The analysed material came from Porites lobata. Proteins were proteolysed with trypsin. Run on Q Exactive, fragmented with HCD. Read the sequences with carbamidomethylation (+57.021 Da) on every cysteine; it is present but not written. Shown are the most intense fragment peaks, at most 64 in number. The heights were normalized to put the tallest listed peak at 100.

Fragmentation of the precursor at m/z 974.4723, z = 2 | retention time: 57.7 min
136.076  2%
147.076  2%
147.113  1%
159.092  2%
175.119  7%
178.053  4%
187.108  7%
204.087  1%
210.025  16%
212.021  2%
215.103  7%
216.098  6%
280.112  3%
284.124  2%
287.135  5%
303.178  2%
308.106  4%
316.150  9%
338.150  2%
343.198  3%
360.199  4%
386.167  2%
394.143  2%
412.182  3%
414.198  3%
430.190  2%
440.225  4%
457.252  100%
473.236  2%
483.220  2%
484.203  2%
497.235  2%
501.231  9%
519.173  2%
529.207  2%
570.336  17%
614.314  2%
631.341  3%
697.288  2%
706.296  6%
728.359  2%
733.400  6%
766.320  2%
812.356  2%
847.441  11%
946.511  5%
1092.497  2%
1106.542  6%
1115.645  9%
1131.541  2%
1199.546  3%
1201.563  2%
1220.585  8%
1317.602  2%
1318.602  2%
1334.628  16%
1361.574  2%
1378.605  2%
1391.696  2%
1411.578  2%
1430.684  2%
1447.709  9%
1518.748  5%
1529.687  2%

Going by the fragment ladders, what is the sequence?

Precursor record: m/z 974.4723 | charge 2+ | neutral mass 1946.930 Da.

y ions read from the C-terminal end; the starting point is water plus a proton (19.018):
y1 175.119: +156.101 = R
y2 303.178: +128.059 = Q
y3 360.199: +57.021 = G
y4 457.252: +97.053 = P
y5 570.336: +113.084 = L/I
y6 733.400: +163.064 = Y
y7 847.441: +114.041 = N
y8 946.511: +99.070 = V
y9 1106.542: +160.031 = C(+57.02)
y10 1220.585: +114.043 = N
y11 1334.628: +114.043 = N
y12 1447.709: +113.081 = L/I
y13 1518.748: +71.039 = A
How far from the last y ion to MH+? 429.19 = an unassigned stretch

Start at 1.007 (a proton) and follow the b series from the N-terminus:
b2 215.103: +214.096 = a gap that fits D + V (order open)
b4 430.190: +215.087 = a gap that fits N + T, or Q + S (order open)
b5 501.231: +71.041 = A
b6 614.314: +113.083 = L/I
b7 728.359: +114.045 = N
b 1378.605: +650.246 = an unassigned stretch

These steps get as far as [214.096 Da][215.087 Da]ALNNCVNYLPGQR, leaving the gaps open. L stands for leucine or isoleucine, which have the same mass.

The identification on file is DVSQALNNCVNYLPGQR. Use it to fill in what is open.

- DV: calculated 214.095, observed 214.096
- SQ: calculated 215.091, observed 215.087
Whole peptide: calculated 1946.927 Da, measured 1946.930.

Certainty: almost certain, 99%
Peaks accounted for: 136.076 -> imm. Y, 175.119 -> y1, 187.108 -> a2, 215.103 -> b2, 216.098 -> int. SQ, 284.124 -> b3-H2O, 287.135 -> int. SQA, 303.178 -> y2, 360.199 -> y3, 412.182 -> b4-H2O, 430.190 -> b4, 440.225 -> y4-NH3, 457.252 -> y4, 473.236 -> a5, 483.220 -> b5-H2O, 484.203 -> b5-NH3, 501.231 -> b5, 570.336 -> y5, 614.314 -> b6, 728.359 -> b7, 733.400 -> y6, 847.441 -> y7, 946.511 -> y8, 1106.542 -> y9, 1220.585 -> y10, 1317.602 -> y11-NH3, 1318.602 -> y11-NH3 isotope, 1334.628 -> y11, 1361.574 -> b12-NH3, 1378.605 -> b12, 1430.684 -> y12-NH3, 1447.709 -> y12, 1518.748 -> y13